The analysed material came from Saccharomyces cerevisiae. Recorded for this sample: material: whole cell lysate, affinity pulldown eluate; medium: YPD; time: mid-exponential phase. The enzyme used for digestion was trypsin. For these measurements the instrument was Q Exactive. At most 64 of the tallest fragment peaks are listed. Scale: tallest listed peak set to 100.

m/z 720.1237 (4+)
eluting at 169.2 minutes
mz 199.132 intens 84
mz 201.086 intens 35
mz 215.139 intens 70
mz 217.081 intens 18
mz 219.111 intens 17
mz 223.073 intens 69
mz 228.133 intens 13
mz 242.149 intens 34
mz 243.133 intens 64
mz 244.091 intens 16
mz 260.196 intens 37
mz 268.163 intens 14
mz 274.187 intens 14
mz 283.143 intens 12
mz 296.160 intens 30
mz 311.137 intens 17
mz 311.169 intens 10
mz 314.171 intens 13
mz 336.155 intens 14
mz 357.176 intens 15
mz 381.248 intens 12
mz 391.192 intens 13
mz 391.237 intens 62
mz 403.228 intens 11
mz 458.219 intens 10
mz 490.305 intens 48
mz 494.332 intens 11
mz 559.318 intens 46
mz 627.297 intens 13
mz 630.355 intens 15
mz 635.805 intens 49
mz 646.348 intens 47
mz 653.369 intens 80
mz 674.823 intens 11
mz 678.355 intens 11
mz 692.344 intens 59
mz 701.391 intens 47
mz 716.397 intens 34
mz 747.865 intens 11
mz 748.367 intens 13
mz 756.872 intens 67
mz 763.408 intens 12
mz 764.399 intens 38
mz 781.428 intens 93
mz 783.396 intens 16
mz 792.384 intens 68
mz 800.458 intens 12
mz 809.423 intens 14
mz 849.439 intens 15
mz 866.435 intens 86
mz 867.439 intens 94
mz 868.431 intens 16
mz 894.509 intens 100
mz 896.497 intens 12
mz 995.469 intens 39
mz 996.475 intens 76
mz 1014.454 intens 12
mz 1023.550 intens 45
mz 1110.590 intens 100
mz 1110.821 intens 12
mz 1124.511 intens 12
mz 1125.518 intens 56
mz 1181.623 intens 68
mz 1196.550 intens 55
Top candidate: EGKKPMNEIENLEALASEIQYVMLK
How sure: high
Also possible: nothing close
Mods: none
Elemental formula: C126H209N31O41S2
Monoisotopic mass: 2876.4664 Da
Mass error: -0.2 ppm
Intensity explained: 54%
Source protein: Vacuolar transporter chaperone complex subunit 4 (VTC4, P47075)
Taxon: Saccharomyces cerevisiae
Residues whose order the peaks leave open: E1-N11, L24-K25
Marked peaks:
mz 199.132 intens 84 (unassigned)
mz 201.086 intens 35 (int(EA))
mz 215.139 intens 70 (int(EI-CO))
mz 217.081 intens 18 (int(SE))
mz 219.111 intens 17 (unassigned)
mz 223.073 intens 69 (unassigned)
mz 228.133 intens 13 (int(NL))
mz 242.149 intens 34 (int(IQ))
mz 243.133 intens 64 (int(EI))
mz 244.091 intens 16 (int(NE))
mz 260.196 intens 37 (y2)
mz 268.163 intens 14 (unassigned)
mz 274.187 intens 14 (unassigned)
mz 283.143 intens 12 (unassigned)
mz 296.160 intens 30 (int(LEA-H2O))
mz 311.137 intens 17 (unassigned)
mz 311.169 intens 10 (unassigned)
mz 314.171 intens 13 (int(LEA))
mz 336.155 intens 14 (unassigned)
mz 357.176 intens 15 (int(NEI))
mz 381.248 intens 12 (unassigned)
mz 391.192 intens 13 (unassigned)
mz 391.237 intens 62 (y3)
mz 403.228 intens 11 (unassigned)
mz 458.219 intens 10 (unassigned)
mz 490.305 intens 48 (y4)
mz 494.332 intens 11 (unassigned)
mz 559.318 intens 46 (unassigned)
mz 627.297 intens 13 (b11-NH3 2+)
mz 630.355 intens 15 (unassigned)
mz 635.805 intens 49 (b11 2+)
mz 646.348 intens 47 (unassigned)
mz 653.369 intens 80 (y5)
mz 674.823 intens 11 (unassigned)
mz 678.355 intens 11 (unassigned)
mz 692.344 intens 59 (b12 2+)
mz 701.391 intens 47 (unassigned)
mz 716.397 intens 34 (unassigned)
mz 747.865 intens 11 (b13-H2O 2+)
mz 748.367 intens 13 (b13-NH3 2+)
mz 756.872 intens 67 (b13 2+)
mz 763.408 intens 12 (unassigned)
mz 764.399 intens 38 (y6-NH3)
mz 781.428 intens 93 (y6)
mz 783.396 intens 16 (unassigned)
mz 792.384 intens 68 (b14 2+)
mz 800.458 intens 12 (unassigned)
mz 809.423 intens 14 (unassigned)
mz 849.439 intens 15 (unassigned)
mz 866.435 intens 86 (unassigned)
mz 867.439 intens 94 (unassigned)
mz 868.431 intens 16 (unassigned)
mz 894.509 intens 100 (y7)
mz 896.497 intens 12 (unassigned)
mz 995.469 intens 39 (unassigned)
mz 996.475 intens 76 (unassigned)
mz 1014.454 intens 12 (unassigned)
mz 1023.550 intens 45 (y8)
mz 1110.590 intens 100 (y9)
mz 1110.821 intens 12 (unassigned)
mz 1124.511 intens 12 (unassigned)
mz 1125.518 intens 56 (unassigned)
mz 1181.623 intens 68 (y10)
mz 1196.550 intens 55 (unassigned)